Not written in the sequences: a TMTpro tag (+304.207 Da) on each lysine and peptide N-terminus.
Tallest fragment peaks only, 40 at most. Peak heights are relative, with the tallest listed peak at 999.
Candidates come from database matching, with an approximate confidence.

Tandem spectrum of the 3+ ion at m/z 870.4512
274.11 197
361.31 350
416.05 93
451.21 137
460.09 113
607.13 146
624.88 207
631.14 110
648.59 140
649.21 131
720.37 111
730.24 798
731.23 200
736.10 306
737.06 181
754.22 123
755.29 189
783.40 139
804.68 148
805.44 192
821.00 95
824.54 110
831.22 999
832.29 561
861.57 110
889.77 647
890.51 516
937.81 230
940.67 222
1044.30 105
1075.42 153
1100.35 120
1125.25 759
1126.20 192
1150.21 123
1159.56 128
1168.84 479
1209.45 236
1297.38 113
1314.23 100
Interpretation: VNIVTPDGPVYDADIEM[+15.9949]VSVR (99%)
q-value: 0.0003
What each peak is: 274.11 y2, 361.31 y3, 460.09 y4, 607.13 y5, 736.10 y6, 1150.21 y10, 755.29 y13^2, 889.77 y16^2, 940.67 y17^2, 631.14 b3, 831.22 b5, 1100.35 b8, 937.81 b15^2, 1075.42 b17^2, 1125.25 b18^2, 1168.84 b19^2, 1159.56 b19-H2O^2, 730.24 b4 or b11^2, 737.06 y6 M+1, 832.29 b5 M+1

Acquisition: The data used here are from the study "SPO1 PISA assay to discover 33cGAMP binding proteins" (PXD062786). The material is from Bacillus phage SPO1. The study asks which proteins in Bacillus phage SPO1-infected cell lysate bind the bacterial immune signal 3′3′-cGAMP, as part of discovering the anti-CBASS protein Acb4. Lysates were incubated with buffer, 3′3′-cGAMP or 3′3′-cGG, heated across a temperature gradient, and the soluble proteins were compared by TMT-multiplexed proteome integral solubility alteration (PISA) proteomics. The sample: material: phage-infected cell lysate; extract: soluble protein after heat treatment (PISA); multiplexed conditions: buffer control, 3′3′-cGAMP 200 µM, 3′3′-cGG 200 µM; heat gradient 48–58 °C. Enzymatic digestion was performed using trypsin. The peptide ions were fragmented by CID; the mass spectrometer was Orbitrap Eclipse. MS2 resolution: low (0.5 m/z tolerance).